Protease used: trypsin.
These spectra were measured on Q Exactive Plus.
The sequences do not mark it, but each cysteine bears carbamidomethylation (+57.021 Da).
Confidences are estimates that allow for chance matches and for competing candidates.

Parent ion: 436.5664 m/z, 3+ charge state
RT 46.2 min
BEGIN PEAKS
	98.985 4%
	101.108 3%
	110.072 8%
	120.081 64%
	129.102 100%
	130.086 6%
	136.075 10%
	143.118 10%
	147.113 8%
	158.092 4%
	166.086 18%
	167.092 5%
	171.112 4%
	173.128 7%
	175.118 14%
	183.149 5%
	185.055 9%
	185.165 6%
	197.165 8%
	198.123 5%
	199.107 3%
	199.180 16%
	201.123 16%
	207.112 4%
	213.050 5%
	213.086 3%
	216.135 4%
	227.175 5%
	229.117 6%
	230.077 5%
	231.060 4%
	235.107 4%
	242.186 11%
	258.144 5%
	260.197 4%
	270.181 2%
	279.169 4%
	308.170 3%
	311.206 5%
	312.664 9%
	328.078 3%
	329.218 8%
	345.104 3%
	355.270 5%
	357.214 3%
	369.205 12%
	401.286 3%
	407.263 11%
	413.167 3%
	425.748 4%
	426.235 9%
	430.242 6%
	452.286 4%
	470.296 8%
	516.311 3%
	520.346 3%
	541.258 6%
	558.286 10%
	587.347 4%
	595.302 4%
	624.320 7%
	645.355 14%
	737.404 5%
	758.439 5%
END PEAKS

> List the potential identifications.
KSLNDDDLKLF (prob. 99%)

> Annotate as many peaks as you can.
166.086 y1, 279.169 y2, 407.263 y3, 520.346 y4, 216.135 b2, 329.218 b3, 558.286 b5, 198.123 b2-H2O, 199.107 b2-NH3, 311.206 b3-H2O, 426.235 b4-NH3, 541.258 b5-NH3, 101.108 a1, 345.104 NDD internal, 355.270 LKL internal, 357.214 DLK internal, 470.296 DLKL internal, 120.081 immonium F, 167.092 y1 isotope

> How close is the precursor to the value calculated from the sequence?
The m/z calculates to 436.5662, so the error is +0.4 ppm.

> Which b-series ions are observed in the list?
b2, b3 and b5.

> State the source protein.
Plant heme peroxidase family profile domain-containing protein (PHATRDRAFT_48286, B7G6L6), residues 418 to 428; the same sequence is also encoded elsewhere (other genes: 1).